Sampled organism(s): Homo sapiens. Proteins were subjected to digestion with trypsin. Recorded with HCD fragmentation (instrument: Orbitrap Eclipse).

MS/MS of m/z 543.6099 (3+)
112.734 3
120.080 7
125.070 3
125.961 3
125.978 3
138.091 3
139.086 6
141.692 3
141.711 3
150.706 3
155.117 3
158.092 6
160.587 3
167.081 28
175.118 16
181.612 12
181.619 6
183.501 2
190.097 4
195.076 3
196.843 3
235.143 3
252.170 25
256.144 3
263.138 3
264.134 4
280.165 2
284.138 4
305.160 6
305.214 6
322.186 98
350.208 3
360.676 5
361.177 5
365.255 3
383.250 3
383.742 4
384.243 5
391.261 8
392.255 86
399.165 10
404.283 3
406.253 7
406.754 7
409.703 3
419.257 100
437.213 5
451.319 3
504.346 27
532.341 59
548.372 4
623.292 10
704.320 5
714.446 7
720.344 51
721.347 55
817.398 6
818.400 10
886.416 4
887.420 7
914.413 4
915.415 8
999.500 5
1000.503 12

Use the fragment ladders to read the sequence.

Precursor: m/z 543.6099; charge: 3+; neutral mass: 1627.808 Da.

In the y series, reading runs from the C-terminus and begins at water plus a proton (19.018):
y1 175.118: +156.100 = R
y2 322.186: +147.068 = F
y3 437.213: +115.027 = D
y4 623.292: +186.079 = W
y5 720.344: +97.052 = P
y6 817.398: +97.054 = P
From the last y ion to the whole peptide (MH+): 811.42 = an unresolved gap

b series, read from the N-terminus, beginning at a proton (1.007):
b1 419.257: +418.250 = N with the terminal +304.21
b2 532.341: +113.084 = L/I

b 532.341 plus y 817.398 differs from the neutral mass plus two protons by 280.08 = an unresolved gap

Reading, N- to C-terminus: [TMTpro]-NL<280.08>PPWDFR (unresolved stretches are given as masses). Read L as L or I.

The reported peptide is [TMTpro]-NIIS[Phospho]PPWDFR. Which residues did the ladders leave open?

IS[Phospho] accounts for the 280.08 gap (calc. 280.082).
Whole peptide: calculated 1627.808 Da, measured 1627.808.

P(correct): 99%
Peaks accounted for:
| m/z | ion |
|---|---|
| 175.118 | y1 |
| 322.186 | y2 |
| 437.213 | y3 |
| 623.292 | y4 |
| 720.344 | y5 |
| 360.676 | y5^2+ |
| 817.398 | y6 |
| 419.257 | b1 |
| 532.341 | b2 |
| 158.092 | y1-17 |
| 305.160 | y2-17 |
| 886.416 | y7-98 |
| 999.500 | y8-98 |
| 714.446 | b4-98 |
| 391.261 | a1 |
| 504.346 | a2 |
| 256.144 | internal PW-28 |
| 284.138 | internal PW |
| 399.165 | internal PWD |
| 120.080 | Imm-F |
| 305.214 | intact tag |